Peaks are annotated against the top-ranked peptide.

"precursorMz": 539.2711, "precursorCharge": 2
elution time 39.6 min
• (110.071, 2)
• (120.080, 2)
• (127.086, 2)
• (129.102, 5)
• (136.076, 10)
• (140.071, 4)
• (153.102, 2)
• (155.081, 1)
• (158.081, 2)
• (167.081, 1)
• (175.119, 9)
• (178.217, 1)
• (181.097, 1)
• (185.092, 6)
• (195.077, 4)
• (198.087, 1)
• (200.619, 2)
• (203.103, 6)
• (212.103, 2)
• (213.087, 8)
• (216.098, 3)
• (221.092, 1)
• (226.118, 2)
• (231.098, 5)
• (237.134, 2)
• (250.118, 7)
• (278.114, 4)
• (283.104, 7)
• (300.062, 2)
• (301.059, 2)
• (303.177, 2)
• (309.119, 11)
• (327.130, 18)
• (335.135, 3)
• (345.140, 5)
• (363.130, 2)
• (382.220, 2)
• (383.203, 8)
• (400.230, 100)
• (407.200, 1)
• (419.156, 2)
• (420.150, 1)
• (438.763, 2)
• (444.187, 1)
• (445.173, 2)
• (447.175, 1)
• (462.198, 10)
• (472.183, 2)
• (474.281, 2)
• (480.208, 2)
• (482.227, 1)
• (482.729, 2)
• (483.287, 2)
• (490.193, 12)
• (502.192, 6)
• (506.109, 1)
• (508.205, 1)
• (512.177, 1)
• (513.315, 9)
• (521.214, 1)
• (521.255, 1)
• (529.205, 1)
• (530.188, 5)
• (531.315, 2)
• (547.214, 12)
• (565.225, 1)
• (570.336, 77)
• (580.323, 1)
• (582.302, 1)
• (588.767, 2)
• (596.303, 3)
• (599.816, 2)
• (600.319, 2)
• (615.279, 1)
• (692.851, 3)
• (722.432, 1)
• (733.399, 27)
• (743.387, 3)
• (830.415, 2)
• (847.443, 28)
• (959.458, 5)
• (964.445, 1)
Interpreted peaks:
mz,ion
175.12,y_1
303.18,y_2
400.23,y_3
513.32,y_4
570.34,y_5
733.40,y_6
847.44,y_7
231.10,b_2
345.14,b_3
508.21,b_4
565.23,b_5
382.22,y_3-18
383.20,y_3-17
830.42,y_7-17
213.09,b_2-18
327.13,b_3-18
490.19,b_4-18
547.21,b_5-18
203.10,a_2
480.21,a_4
198.09,int. TN-18
216.10,int. TN
221.09,int. YG
226.12,int. PQ
250.12,int. NY-28
278.11,int. NY
335.14,int. NYG
136.08,imm Y
Peptide: ETNYGIPQR [0.99]
Elemental formula: C46H72N14O16
Calculated monoisotopic mass: 1076.5251 Da
Precursor error: +2.4 ppm
Observed mass: 1076.528 Da
Order taken from the database: E1-T2

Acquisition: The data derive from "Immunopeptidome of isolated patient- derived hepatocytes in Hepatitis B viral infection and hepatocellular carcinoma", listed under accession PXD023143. Biological source: Homo sapiens. Sample details: extract: HLA-I bound peptides (immunoprecipitation). Keep in mind that nobody digested this sample with a protease before measuring it. Fragmentation was carried out by HCD, with Orbitrap Fusion Lumos as the instrument.